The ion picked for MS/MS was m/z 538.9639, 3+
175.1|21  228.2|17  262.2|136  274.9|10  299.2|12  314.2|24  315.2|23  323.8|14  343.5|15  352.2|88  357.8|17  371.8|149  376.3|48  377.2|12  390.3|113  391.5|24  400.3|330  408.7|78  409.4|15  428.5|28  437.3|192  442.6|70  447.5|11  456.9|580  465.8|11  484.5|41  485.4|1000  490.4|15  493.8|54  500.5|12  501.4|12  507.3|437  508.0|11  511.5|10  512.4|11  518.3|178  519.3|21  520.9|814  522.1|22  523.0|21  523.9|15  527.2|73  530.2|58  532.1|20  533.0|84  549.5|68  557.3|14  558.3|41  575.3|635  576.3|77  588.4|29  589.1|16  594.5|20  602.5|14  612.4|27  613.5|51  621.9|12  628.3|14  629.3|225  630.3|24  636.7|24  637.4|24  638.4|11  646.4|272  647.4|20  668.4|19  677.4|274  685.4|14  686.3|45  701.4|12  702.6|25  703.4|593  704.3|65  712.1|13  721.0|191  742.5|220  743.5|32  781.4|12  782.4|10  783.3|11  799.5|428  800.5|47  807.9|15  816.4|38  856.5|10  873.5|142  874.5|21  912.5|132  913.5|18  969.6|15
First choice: [+229.1629]-N[+0.9840]GQVIGIGAGQQSR, probable, 95%
PTMs: a TMT 6/10/11-plex tag on the N-terminus and deamidation on N1 | Molecular formula: C64[13C]4H116N21[15N]O23 | Explained intensity: 81% | Source protein: Bifunctional purine biosynthesis protein ATIC (ATIC, P31939) | Location: 438-451 | Order not fixed by the main ion series: N1-Q3
Annotated peaks:
- 175.1: y1
- 262.2: y2
- 390.3: y3
- 518.3: y4
- 575.3: y5
- 646.4: y6
- 703.4: y7
- 352.2: y7++
- 816.4: y8
- 408.7: y8++
- 873.5: y9
- 437.3: y9++
- 493.8: y10++
- 530.2: b3
- 629.3: b4
- 742.5: b5
- 371.8: b5++
- 799.5: b6
- 912.5: b7
- 456.9: b7++
- 485.4: b8++
- 520.9: b9++
- 549.5: b10++
- 613.5: b11++
- 677.4: b12++
- 721.0: b13++
- 558.3: y5-NH3
- 686.3: y7-NH3
- 612.4: b4-NH3
- 533.0: prec-H2O+++
- 519.3: y4 13C
- 576.3: y5 13C
- 630.3: b4 13C
- 647.4: y6 13C
- 704.3: y7 13C
- 743.5: b5 13C
- 800.5: b6 13C
- 874.5: y9 13C
- 913.5: b7 13C

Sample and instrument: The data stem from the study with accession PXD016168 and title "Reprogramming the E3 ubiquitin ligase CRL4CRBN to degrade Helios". The analysed material came from Homo sapiens. The sample: run type: fraction series; strain: Jurkat; material: cells; health: T-cell acute lymphoblastic leukemia cell line; time: 4 hours; tmt channels: vehicle (DMSO) x3, ALV1 1 µM, ALV2 1 µM; fraction: 7. The proteins underwent trypsin digestion. The instrument in this experiment was Orbitrap Fusion Lumos; ions were fragmented by CID. Fragment m/z values are accurate only to about 0.5.